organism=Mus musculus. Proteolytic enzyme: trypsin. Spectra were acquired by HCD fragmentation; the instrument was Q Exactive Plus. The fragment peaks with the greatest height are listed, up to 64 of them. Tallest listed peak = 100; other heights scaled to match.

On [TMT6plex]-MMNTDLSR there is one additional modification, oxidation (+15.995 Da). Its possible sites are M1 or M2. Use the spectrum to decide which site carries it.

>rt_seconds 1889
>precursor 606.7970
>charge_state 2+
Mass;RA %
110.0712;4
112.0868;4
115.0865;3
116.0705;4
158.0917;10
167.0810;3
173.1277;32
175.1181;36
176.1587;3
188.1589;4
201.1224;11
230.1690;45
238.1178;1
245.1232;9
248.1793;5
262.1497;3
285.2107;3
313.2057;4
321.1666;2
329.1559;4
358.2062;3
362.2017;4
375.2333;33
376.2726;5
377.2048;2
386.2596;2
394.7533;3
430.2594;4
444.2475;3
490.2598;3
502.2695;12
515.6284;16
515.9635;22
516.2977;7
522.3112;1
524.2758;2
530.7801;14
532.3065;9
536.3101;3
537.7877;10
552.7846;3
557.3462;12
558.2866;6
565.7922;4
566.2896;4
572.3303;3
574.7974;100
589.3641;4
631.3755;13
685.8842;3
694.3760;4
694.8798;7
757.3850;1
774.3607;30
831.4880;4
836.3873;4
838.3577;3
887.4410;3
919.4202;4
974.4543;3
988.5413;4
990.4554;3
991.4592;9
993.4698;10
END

For b1 at 377.2048 and y7 at 836.3873, M1 gives a match and placement on M2 gives none. M1 carries the modification: [TMT6plex]-M[Oxidation]MNTDLSR.

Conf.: 99%
Assignments: 112.09 imm R-NH3, 158.09 y1-NH3, 175.12 y1, 230.17 cleaved tag, 245.12 y2-NH3, 262.15 y2, 358.21 y3-NH3, 375.23 y3, 377.20 b1, 444.25 b2-CH4SO, 490.26 y4, 558.29 b3-CH4SO, 574.80 p-CH4SO++, 774.36 b5-CH4SO, 836.39 y7, 838.36 b5, 887.44 b6-CH4SO